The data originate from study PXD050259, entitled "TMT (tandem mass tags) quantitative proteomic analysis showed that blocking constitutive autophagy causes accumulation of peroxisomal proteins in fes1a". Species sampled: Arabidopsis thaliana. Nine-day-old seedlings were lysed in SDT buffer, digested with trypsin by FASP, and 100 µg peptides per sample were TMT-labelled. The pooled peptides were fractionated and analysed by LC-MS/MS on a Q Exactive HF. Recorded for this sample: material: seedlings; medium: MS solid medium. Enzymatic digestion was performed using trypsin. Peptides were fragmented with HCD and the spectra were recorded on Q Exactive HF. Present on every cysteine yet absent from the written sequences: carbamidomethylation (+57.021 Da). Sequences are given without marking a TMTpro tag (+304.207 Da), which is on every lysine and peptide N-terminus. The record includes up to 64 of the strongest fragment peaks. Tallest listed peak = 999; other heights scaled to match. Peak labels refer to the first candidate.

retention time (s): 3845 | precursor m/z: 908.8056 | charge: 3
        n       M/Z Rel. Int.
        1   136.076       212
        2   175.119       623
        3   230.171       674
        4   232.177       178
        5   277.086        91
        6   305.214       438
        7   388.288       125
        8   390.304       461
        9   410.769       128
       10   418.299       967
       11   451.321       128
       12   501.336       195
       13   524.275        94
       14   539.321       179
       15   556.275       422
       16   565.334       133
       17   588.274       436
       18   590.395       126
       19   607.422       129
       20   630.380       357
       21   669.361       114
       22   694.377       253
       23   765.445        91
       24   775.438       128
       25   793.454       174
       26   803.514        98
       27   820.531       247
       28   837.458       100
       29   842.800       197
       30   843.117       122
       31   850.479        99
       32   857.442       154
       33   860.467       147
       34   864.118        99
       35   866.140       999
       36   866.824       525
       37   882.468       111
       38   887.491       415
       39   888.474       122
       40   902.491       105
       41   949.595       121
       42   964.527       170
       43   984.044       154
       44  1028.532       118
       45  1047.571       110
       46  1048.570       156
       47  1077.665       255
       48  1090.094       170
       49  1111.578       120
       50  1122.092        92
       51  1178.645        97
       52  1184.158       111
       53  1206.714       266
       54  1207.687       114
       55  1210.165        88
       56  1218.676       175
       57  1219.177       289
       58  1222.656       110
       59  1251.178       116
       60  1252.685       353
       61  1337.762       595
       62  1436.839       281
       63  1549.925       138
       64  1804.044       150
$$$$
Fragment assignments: 175.12 = y1 +R | 607.42 = y2 +K | 820.53 = y4 +NV | 410.77 = y4++ | 539.32 = y6++ +QE | 669.36 = y8++ +ME | 775.44 = y10++ +LV | 418.30 = b1 +L | 565.33 = b2 +M[Oxidation] | 694.38 = b3 +E | 857.44 = b4 +Y | 590.40 = y2-NH3 | 501.34 = b2-CH4SO | 630.38 = b3-CH4SO | 390.30 = a1 | 136.08 = imm(Y) | 305.21 = tag ion
Assignment: LM[Oxidation]EYGNM[Oxidation]LVMEQENVKR (99%)
PTMs: oxidation on M2 and oxidation on M7
Elemental formula: C104[13C]14H196N26[15N]4O36S3
Monoisotopic mass: 2723.3942 Da
Precursor error: +0.3 ppm
Bond coverage: 10 of 16
Observed mass: 2723.395 Da
Residues the ladder does not order: G5-M7, L8-V9, M10-E11, Q12-E13, N14-V15